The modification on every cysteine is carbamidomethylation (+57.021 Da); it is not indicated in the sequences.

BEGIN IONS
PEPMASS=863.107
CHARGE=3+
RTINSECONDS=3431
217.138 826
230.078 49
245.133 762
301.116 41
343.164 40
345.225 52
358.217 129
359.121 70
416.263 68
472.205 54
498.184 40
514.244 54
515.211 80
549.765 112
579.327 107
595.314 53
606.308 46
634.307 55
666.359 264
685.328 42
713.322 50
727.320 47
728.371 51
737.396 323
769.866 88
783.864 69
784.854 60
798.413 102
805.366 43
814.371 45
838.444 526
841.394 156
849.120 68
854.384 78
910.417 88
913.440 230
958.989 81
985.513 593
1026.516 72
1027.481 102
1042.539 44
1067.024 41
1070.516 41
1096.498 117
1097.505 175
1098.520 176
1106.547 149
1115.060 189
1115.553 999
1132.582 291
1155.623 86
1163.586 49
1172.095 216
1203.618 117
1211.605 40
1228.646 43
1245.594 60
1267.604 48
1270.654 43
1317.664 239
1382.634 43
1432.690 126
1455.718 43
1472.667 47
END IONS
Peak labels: y_3 345.225 | y_4 416.263 | y_5 579.327 | y_6 666.359 | y_7 737.396 | y_8 838.444 | y_9 985.513 | y_10 1132.582 | y_11 1203.618 | y_12 1317.664 | y_13 1432.690 | y_17++ 958.989 | y_19++ 1067.024 | y_20++ 1115.553 | y_21++ 1172.095 | y_22++ 1228.646 | b_2 245.133 | b_3 358.217 | b_9 1042.539 | b_10 1155.623 | b_11 1270.654 | b_13 1455.718 | b_13++ 728.371 | y_20-H2O++ 1106.547 | y_21-NH3++ 1163.586 | a_2 217.138 | int. N[Deamidated]N 230.078 | int. N[Deamidated]NA 301.116 | int. LN[Deamidated]N 343.164 | int. PTDRNT 685.328
First choice: MLLPTDRNTLN[Deamidated]NAFFTASYAGLR
Confidence in the match: high, 98%
Modified residues: deamidation on N11; Chemical formula: C115H179N31O35S; Intensity explained: 70%; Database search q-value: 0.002; From protein: Short chain amide porin (NITINOP_2921, A0A0S4KUZ2); Organism: Candidatus Nitrospira; Order not shown by the fragments: T5-D6, R7-T9, G21-R23

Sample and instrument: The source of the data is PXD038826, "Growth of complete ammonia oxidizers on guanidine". The sample analysed here came from Candidatus Nitrospira inopinata. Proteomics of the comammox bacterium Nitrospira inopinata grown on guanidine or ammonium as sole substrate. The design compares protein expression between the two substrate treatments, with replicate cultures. Digest: trypsin. For these measurements the instrument was Q Exactive HF and fragmentation was done by HCD.